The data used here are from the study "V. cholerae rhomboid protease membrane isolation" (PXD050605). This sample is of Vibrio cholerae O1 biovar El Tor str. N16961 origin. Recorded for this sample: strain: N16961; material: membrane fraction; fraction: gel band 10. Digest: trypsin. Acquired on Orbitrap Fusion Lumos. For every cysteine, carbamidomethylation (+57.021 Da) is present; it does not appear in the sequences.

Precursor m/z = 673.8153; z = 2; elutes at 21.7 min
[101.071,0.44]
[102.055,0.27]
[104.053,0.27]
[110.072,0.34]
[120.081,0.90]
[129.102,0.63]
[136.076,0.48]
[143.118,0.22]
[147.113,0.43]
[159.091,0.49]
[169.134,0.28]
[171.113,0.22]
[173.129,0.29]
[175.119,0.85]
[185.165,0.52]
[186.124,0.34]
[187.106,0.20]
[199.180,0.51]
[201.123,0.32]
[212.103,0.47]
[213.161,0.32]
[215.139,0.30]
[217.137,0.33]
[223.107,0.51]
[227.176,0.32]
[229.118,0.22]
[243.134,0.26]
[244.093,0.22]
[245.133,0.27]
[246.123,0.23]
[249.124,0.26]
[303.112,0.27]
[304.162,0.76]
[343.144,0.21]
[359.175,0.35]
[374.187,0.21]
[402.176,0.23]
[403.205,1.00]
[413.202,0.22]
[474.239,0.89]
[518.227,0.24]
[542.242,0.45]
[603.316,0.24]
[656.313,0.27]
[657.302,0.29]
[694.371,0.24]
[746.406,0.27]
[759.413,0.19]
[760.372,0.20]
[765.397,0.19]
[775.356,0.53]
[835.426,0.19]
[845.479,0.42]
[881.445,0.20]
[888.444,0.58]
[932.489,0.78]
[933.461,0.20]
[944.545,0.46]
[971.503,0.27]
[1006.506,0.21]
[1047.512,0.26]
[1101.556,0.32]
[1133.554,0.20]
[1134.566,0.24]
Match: FETGM[+15.9949]AWLYGR
Conf.: good
Elemental formula: C62H87N15O17S; Monoisotopic mass: 1345.6125 Da; Precursor error: +2.6 ppm; Share of listed intensity explained: 19%; Cleavages seen: 3 of 10; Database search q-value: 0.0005; Source protein: Sel1 repeat family protein (VC_A1026, Q9KKS4); Protein's organism: Vibrio cholerae; Observed mass: 1345.616 Da; Order not fixed by the main ion series: F1-M5, W7-G10
Fragment annotation: immonium E = 102.055 | immonium M = 104.053 | immonium F = 120.081 | immonium Y = 136.076 | immonium W = 159.091 | y1 = 175.119 | a2 = 249.124 | b5-CH4SO = 518.227 | y5 = 694.371 | y6 = 765.397 | y9-CH4SO = 1006.506
Looks chimeric with: IMNVLGDAIDER, 2+, precursor 673.34. Ions: b2 = 245.133 | y2 = 304.162 | b3 = 359.175 | y7 = 775.356 | y8 = 888.444 | y10 = 1101.556